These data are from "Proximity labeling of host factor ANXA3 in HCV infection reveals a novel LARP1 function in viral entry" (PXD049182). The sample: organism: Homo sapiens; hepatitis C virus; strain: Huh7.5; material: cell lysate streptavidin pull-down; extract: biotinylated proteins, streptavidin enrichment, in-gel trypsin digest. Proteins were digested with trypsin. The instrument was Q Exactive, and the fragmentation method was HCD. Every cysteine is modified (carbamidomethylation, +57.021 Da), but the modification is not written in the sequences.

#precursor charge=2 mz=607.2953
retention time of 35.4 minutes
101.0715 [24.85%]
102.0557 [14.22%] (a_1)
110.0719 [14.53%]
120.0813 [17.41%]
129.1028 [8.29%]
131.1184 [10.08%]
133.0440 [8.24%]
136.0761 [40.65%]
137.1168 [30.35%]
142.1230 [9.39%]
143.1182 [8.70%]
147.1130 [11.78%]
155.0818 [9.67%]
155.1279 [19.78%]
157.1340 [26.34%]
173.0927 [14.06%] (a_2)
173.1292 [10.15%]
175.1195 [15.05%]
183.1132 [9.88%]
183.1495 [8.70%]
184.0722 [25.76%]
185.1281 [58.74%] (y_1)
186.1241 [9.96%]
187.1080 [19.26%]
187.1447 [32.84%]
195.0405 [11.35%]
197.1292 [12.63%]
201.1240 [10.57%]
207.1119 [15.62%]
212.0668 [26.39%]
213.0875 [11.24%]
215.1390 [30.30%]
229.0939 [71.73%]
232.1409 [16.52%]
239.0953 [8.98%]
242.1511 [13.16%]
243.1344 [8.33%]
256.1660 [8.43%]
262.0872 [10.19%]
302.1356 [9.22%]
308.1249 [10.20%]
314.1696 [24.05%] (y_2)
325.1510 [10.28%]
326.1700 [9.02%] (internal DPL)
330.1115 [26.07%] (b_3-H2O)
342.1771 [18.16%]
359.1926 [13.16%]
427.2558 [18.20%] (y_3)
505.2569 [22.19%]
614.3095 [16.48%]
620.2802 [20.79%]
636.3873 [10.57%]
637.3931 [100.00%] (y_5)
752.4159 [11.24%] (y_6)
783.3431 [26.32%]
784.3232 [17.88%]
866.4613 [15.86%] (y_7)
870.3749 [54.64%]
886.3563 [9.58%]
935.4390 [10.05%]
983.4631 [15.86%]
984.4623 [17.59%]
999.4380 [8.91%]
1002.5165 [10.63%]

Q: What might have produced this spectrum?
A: EAM(+15.99)NDPLLER(+10.01)
Confidence: 0.99

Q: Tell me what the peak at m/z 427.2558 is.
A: The peak at m/z 427.2558 is the ion y_3, which here means the last 3 residues (LER), charge 1+.

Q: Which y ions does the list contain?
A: y1, y2, y3, y5, y6 and y7.